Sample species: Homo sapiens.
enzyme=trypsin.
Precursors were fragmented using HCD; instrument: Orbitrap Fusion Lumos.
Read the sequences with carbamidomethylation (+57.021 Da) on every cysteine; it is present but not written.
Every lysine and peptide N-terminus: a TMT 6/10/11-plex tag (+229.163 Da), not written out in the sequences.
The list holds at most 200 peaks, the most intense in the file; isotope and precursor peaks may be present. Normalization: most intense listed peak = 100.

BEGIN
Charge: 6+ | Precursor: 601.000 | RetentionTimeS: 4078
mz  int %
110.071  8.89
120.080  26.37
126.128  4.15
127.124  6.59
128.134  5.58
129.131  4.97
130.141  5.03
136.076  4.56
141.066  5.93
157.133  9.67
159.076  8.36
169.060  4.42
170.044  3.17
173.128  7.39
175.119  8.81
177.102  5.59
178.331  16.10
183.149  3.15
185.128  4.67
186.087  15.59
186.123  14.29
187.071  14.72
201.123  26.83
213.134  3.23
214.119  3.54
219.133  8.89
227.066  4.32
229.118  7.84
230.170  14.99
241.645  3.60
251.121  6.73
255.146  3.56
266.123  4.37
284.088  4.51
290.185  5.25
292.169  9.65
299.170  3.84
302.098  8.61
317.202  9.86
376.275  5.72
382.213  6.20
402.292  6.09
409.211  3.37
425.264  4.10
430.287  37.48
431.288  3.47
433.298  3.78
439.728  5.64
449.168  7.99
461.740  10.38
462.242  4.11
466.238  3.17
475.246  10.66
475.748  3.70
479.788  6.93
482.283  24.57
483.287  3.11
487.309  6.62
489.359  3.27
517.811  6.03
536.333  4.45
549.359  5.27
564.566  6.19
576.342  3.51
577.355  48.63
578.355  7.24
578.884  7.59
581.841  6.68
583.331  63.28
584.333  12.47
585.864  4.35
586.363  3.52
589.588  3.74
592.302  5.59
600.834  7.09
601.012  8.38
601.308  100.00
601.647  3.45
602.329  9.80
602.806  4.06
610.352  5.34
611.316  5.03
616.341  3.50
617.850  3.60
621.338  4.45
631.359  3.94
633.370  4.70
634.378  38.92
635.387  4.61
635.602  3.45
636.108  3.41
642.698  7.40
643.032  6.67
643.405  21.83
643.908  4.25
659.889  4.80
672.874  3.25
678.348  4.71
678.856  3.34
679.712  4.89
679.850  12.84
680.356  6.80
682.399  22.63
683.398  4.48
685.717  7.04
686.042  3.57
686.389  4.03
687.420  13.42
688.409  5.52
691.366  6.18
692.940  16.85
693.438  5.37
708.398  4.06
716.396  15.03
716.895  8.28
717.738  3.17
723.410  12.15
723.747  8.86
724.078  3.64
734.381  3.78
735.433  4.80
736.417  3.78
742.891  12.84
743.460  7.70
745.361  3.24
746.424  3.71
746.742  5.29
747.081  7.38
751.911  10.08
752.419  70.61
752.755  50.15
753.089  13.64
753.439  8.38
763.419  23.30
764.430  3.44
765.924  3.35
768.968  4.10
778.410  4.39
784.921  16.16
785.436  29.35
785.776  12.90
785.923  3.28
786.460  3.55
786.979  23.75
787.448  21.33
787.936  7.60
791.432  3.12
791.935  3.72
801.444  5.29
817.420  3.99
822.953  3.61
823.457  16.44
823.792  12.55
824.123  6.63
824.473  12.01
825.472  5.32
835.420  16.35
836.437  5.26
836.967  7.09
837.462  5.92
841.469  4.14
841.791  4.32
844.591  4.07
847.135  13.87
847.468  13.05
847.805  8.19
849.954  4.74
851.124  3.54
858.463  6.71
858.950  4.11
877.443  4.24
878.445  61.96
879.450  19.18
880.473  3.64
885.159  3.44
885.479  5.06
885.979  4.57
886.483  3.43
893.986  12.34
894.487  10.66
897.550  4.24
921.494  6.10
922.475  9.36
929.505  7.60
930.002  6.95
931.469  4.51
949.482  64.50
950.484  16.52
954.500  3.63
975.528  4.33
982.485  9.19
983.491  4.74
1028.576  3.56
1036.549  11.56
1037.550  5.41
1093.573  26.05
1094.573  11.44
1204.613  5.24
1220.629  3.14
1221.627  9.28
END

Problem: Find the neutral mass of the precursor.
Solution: 3599.956 Da, which is the difference m/z − 1.00728 multiplied by 6.

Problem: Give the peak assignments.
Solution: 175.119 is y1 +R, 425.264 is y3 +HI, 213.134 is y3++, 482.283 is y4 +G, 241.645 is y4++, 583.331 is y5 +T, 292.169 is y5++, 682.399 is y6 +V, 753.439 is y7 +A, 824.473 is y8 +A, 1036.549 is y10 +PD, 1093.573 is y11 +G, 1221.627 is y12 +Q, 611.316 is y12++, 679.850 is y13++ +H, 784.921 is y15++ +PI, 642.698 is y16+++ +K, 685.717 is y17+++ +E, 723.410 is y18+++ +I, 752.419 is y19+++ +S, 785.436 is y20+++ +V, 823.457 is y21+++ +N, 847.135 is y22+++ +A, 317.202 is b1 +S, 430.287 is b2 +I, 577.355 is b3 +F, 634.378 is b4 +G, 763.419 is b5 +E, 878.445 is b6 +D, 949.482 is b7 +A, 736.417 is y7-NH3, 921.494 is y9-H2O, 922.475 is y9-NH3, 461.740 is y9-NH3++, 1204.613 is y12-NH3, 602.806 is y12-NH3++, 931.469 is b7-H2O, 402.292 is a2, 549.359 is a3, 141.066 is internal-TG-H2O, 157.133 is internal-AL-CO, 159.076 is internal-TG, 169.060 is internal-GE-H2O, 173.128 is internal-SI-CO, 185.128 is internal-AL, 186.087 is internal-AN, 186.123 is internal-NV-CO, 187.071 is internal-GE, 201.123 is internal-SI, 214.119 is internal-NV, 266.123 is internal-HQ, 284.088 is internal-GED-H2O, 299.170 is internal-LAN, 302.098 is internal-GED, 449.168 is internal-FGED, 487.309 is internal-EK, 687.420 is internal-SIEK, 110.071 is immonium H, 120.080 is immonium F, 230.170 is cleaved tag, 126.128 is reporter, 127.124 is reporter, 128.134 is reporter, 129.131 is reporter, 130.141 is reporter, 431.288 is b2 isotope, 462.242 is y9-NH3++ isotope, 483.287 is y4 isotope, 578.355 is b3 isotope, 584.333 is y5 isotope, 635.387 is b4 isotope, 643.032 is y16+++ isotope, 680.356 is y13++ isotope, 683.398 is y6 isotope, 723.747 is y18+++ isotope, 724.078 is y18+++ 2nd isotope, 752.755 is y19+++ isotope, 753.089 is y19+++ 2nd isotope, 785.776 is y20+++ isotope, 823.792 is y21+++ isotope, 824.123 is y21+++ 2nd isotope, 825.472 is y8 isotope, 847.468 is y22+++ isotope, 847.805 is y22+++ 2nd isotope, 879.450 is b6 isotope, 950.484 is b7 isotope, 1037.550 is y10 isotope, 1094.573 is y11 isotope

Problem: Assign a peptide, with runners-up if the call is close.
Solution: SIFGEDALANVSIEKPIHQGPDAAVTGHIR, 99%

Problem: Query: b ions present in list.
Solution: b1, b2, b3, b4, b5, b6 and b7.